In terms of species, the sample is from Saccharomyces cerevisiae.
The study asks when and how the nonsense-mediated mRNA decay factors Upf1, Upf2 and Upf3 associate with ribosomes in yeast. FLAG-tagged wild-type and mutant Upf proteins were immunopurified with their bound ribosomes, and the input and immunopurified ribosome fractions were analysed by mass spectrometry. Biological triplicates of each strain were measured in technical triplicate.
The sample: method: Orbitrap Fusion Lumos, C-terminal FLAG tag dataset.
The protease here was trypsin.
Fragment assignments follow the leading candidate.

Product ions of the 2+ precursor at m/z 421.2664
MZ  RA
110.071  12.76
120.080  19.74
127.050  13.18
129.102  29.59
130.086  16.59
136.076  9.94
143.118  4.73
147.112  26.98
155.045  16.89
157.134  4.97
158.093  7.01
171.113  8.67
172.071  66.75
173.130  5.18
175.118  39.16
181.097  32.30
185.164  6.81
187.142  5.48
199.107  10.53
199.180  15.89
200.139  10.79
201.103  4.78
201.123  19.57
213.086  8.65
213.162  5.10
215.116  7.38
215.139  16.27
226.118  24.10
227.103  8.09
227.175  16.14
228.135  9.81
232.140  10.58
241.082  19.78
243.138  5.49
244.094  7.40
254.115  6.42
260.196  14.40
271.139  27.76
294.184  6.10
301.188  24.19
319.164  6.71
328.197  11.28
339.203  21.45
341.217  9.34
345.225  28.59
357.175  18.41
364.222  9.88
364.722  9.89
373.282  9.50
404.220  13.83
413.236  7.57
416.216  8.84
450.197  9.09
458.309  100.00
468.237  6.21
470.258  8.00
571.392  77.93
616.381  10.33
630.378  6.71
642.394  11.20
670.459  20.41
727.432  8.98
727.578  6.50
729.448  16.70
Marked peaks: y1 = 175.118, y2 = 232.140, y3 = 345.225, y4 = 458.309, y5 = 571.392, y6 = 670.459, b2 = 172.071, b3 = 271.139, y1-NH3 = 158.093, y2-NH3 = 215.116, y3-NH3 = 328.197, b2-NH3 = 155.045, b3-NH3 = 254.115, LG-CO internal = 143.118, LG internal = 171.113, II-CO internal = 199.180, II internal = 227.175
Best match: GNVIILGR (confidence 0.99)
Modified residues: none; Monoisotopic mass: 840.5181 Da; Precursor mass error: +0.1 ppm; Protein match: Argininosuccinate synthase (ARG1, P22768); Residues: 360-367; Species: Saccharomyces cerevisiae; Observed mass: 840.518 Da; Order not fixed by the main ion series: G1-N2
Probable second peptide in the scan: LENILLK/2 at m/z 421.77, with y1 = 147.112, y2 = 260.196, b3 = 357.175, y3 = 373.282, b4 = 470.258, y6 = 729.448